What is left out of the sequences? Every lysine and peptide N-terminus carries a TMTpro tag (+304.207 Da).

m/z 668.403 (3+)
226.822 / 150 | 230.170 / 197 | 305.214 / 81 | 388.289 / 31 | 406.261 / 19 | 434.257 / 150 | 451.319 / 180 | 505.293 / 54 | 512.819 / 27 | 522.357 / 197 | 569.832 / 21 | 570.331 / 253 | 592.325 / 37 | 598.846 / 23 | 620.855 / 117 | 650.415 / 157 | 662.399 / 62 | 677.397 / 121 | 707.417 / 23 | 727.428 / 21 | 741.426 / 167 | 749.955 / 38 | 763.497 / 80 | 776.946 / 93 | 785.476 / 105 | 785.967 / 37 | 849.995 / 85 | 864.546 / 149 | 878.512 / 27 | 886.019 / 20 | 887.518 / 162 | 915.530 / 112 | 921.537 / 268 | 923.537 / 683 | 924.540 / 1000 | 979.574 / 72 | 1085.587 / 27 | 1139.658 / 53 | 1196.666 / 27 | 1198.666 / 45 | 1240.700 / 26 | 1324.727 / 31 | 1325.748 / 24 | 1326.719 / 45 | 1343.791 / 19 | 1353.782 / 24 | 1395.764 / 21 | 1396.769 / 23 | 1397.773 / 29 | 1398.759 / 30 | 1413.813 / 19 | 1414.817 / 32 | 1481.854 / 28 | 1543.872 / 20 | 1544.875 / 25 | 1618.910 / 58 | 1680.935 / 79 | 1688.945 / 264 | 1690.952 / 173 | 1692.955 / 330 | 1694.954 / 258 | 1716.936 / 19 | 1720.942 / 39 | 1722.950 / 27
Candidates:
1. EASKDTLQAK: 0.99
PTMs: only the fixed ones
Formula: C69[13C]21H154N16[15N]6O27
Theoretical neutral mass: 2002.1880 Da
Bonds covered: 9 of 9
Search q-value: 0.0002
Neutral mass: 2002.187 Da
Fragment annotation: y1 (451.319) | y2 (522.357) | y3 (650.415) | y4 (763.497) | y5 (864.546) | y6 (979.574) | y8 2+ (749.955) | y9 2+ (785.476) | b1 (434.257) | b2 (505.293) | b3 (592.325) | b4 2+ (512.819) | b5 (1139.658) | b5 2+ (570.331) | b6 (1240.700) | b6 2+ (620.855) | b7 (1353.782) | b7 2+ (677.397) | b8 (1481.854) | b8 2+ (741.426) | b9 2+ (776.946) | a1 (406.261) | p-H2O 3+ (662.399) | cleaved tag (305.214)

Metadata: The proteins were cleaved with trypsin. Acquisition was done on Orbitrap Fusion Lumos.